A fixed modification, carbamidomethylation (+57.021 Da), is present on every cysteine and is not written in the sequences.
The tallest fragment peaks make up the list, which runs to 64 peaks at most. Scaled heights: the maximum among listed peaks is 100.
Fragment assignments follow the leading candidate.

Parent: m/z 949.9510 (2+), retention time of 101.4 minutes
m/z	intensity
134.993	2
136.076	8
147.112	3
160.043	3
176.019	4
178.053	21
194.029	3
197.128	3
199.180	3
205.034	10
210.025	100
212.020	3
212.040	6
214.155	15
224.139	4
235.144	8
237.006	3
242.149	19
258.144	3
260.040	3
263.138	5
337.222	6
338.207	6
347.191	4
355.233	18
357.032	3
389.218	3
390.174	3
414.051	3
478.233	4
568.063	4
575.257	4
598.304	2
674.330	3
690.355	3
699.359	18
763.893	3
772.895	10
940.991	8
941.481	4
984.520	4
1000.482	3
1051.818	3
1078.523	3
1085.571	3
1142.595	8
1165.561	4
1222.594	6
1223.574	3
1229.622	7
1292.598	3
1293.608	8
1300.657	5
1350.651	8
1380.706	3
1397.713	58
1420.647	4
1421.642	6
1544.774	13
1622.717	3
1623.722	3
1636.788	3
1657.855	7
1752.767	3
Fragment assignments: immonium Y 136.076; a_2 235.144; b_2 263.138; y_3 390.174; b_5 478.233; y_5 575.257; y_6 674.330; b_13 1078.523; y_11 1165.561; y_12 1222.594; y_13 1293.608; y_14 1350.651; y_18 1636.788
Match: YVAGSAGAGSGSLFVANHAY
Reliability: high, 90%
PTMs: none
Matched intensity: 13%
Bonds covered: 10 of 19
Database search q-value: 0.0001
Residues the ladder does not order: Y1-V2, A3-S5, S10-L13, A16-N17, H18-Y20
Probable co-eluting peptide: QIIFPASGTSSVLSQHAR, charge 2, m/z 950.01; its peaks: b_2 242.149; b_3 355.233; y_5 598.304; y_10 1085.571; y_11 1142.595; y_12 1229.622; y_14 1397.713

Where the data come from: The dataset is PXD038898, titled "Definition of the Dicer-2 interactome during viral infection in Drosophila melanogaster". The sample was prepared from Drosophila melanogaster. The study maps in vivo protein partners of Dicer-2 in adult fruit flies by anti-GFP immunoprecipitation and mass spectrometry. Dicer-2 null flies complemented with wild-type, helicase-mutant or RNase III-mutant GFP::Dicer-2 were compared with control lines (wild-type and GFP-expressing) after mock (TRIS) or Drosophila C virus injection, in triplicate. Proteolysis: trypsin. Spectrometer: Q Exactive.